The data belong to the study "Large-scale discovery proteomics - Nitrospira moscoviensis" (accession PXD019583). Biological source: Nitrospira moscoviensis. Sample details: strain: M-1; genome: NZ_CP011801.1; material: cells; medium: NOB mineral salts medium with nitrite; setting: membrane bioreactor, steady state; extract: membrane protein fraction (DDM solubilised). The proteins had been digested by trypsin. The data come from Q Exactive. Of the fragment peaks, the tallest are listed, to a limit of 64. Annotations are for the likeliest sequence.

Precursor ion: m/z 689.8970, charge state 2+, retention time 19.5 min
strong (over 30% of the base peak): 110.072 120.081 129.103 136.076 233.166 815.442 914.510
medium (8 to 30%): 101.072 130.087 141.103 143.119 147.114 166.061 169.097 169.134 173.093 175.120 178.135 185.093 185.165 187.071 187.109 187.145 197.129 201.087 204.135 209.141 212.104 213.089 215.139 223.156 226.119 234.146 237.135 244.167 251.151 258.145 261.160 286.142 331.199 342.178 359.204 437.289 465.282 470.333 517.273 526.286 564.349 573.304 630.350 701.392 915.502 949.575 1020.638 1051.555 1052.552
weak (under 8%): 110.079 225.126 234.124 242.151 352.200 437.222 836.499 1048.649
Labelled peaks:
  110.072 imm(H)
  815.442 y8
  914.510 y9
  187.145 a2
  342.178 y3-17
  465.282 b4
  1052.552 y10 iso1
  1051.555 y10
  517.273 y5
  437.289 a4
  701.392 y7
  197.129 b2-18
  215.139 b2
  359.204 y3
  526.286 y10^2
  630.350 y6
  564.349 b5
  352.200 TLH internal
Likeliest peptide: LTLHVNALSAPRS (high)
Chemical formula: C60H103N19O18
Theoretical neutral mass: 1377.7728 Da
Matched intensity: 38%
Bond coverage: 8 of 12
Protein match: Small ribosomal subunit protein bS20 (rpsT, A0A0K2GK23)
Taxon: Nitrospira moscoviensis
Residues whose order the peaks leave open: L1-T2, S9-A10, P11-S13